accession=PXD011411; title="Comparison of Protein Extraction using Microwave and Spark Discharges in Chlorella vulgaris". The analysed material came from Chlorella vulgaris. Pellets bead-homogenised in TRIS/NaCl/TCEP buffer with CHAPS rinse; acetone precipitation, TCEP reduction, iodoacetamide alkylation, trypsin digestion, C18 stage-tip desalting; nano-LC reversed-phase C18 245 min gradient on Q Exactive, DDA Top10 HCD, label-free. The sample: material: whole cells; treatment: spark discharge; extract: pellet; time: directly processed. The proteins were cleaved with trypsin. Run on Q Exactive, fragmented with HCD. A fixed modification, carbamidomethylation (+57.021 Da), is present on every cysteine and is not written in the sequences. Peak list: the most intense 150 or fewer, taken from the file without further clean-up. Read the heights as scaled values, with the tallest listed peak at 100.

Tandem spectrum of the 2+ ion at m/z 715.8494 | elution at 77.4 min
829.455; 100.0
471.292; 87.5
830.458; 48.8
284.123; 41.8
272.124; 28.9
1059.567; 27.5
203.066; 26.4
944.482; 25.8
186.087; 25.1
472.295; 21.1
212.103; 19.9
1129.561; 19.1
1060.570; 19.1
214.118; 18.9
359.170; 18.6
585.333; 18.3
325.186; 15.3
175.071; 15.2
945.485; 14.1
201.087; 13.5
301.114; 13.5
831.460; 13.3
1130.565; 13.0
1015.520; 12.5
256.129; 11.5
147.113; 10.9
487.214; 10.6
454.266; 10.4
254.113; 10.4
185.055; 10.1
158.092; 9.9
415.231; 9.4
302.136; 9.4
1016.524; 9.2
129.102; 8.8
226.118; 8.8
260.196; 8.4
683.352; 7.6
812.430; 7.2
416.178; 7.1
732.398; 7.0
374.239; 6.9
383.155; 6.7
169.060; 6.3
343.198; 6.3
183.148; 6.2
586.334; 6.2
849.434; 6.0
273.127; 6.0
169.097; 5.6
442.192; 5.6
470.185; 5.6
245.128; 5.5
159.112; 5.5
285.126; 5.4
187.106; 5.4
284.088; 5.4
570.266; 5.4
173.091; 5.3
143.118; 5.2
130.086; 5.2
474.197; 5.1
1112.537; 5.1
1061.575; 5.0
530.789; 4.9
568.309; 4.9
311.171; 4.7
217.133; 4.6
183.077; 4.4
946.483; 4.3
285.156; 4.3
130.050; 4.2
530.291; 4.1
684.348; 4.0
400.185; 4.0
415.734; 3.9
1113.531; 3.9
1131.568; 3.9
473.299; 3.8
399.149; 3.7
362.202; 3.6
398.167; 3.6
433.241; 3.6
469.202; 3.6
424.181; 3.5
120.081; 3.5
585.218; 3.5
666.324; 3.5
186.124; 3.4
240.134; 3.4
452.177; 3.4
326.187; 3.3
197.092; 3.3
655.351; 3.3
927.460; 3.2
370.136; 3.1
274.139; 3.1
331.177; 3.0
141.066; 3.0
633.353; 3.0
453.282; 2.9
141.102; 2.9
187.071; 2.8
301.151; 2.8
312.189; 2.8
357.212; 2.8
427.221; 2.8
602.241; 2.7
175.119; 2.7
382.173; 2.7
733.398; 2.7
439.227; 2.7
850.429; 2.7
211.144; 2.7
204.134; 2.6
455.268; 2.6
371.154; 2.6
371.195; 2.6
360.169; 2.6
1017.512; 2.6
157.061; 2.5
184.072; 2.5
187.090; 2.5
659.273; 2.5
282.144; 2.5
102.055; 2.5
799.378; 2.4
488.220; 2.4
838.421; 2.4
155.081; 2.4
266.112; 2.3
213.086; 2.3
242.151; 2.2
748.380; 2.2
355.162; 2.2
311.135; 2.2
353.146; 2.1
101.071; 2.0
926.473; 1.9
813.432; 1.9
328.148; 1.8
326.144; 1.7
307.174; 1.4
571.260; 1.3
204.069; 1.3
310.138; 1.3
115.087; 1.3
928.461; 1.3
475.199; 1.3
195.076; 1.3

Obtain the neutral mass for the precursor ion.
Result 1429.684 Da; calc: (m/z − 1.00728) × 2.

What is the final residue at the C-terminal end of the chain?
Lysine, written K.

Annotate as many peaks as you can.
147.113: y1 +K, 260.196: y2 +L, 374.239: y3 +N, 471.292: y4 +P, 585.333: y5 +N, 732.398: y6 +F, 829.455: y7 +P, 415.231: y7^2, 944.482: y8 +D, 1015.520: y9 +A, 1129.561: y10 +N, 203.066: b2 +DS, 302.136: b3 +V, 416.178: b4 +N, 487.214: b5 +A, 602.241: b6 +D, 129.102: y1-18, 130.086: y1-17, 357.212: y3-17, 453.282: y4-18, 454.266: y4-17, 568.309: y5-17, 812.430: y7-17, 926.473: y8-18, 927.460: y8-17, 1112.537: y10-17, 185.055: b2-18, 284.123: b3-18, 398.167: b4-18, 399.149: b4-17, 469.202: b5-18, 470.185: b5-17, 585.218: b6-17, 175.071: a2, 274.139: a3, 158.092: int NA-28, 159.112: int SV-28, 169.097: int SV-18, 186.087: int NA, 186.124: int VN-28, 187.071: int AD, 187.106: int SV, 212.103: int NP, 213.086: int DP, 214.118: int VN, 217.133: int PF-28, 245.128: int PF, 285.156: int VNA, 301.114: int NAD, 301.151: int SVN, 325.186: int PNL, 326.144: int NPN, 359.170: int PFN, 439.227: int NPNL, 474.197: int DPFN, 570.266: int PFNPN, 683.352: int PFNPNL, 120.081: Imm-F, 187.090: int NA M+1, 204.069: b2 M+1, 285.126: b3-18 M+1, 326.187: int PNL M+1, 415.734: y7^2 M+1, 455.268: y4-17 M+1, 472.295: y4 M+1, 473.299: y4 M+2, 475.199: int DPFN M+1, 488.220: b5 M+1, 586.334: y5 M+1, 733.398: y6 M+1, 813.432: y7-17 M+1, 830.458: y7 M+1, 831.460: y7 M+2, 928.461: y8-17 M+1, 945.485: y8 M+1, 946.483: y8 M+2, 1016.524: y9 M+1, 1113.531: y10-17 M+1, 1130.565: y10 M+1, 1131.568: y10 M+2

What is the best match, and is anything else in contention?
DSVNADPFNPNLK
Match probability: 0.99
Other candidates: none found

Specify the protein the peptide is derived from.
Chlorophyll a-b binding protein, chloroplastic (D9Q98_003933, A0A9D4TRC3), residues 150 to 162.

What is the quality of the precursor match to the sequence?
The calculated m/z comes out at 715.8492, for an error of +0.3 ppm.

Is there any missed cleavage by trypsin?
The peptide contains none.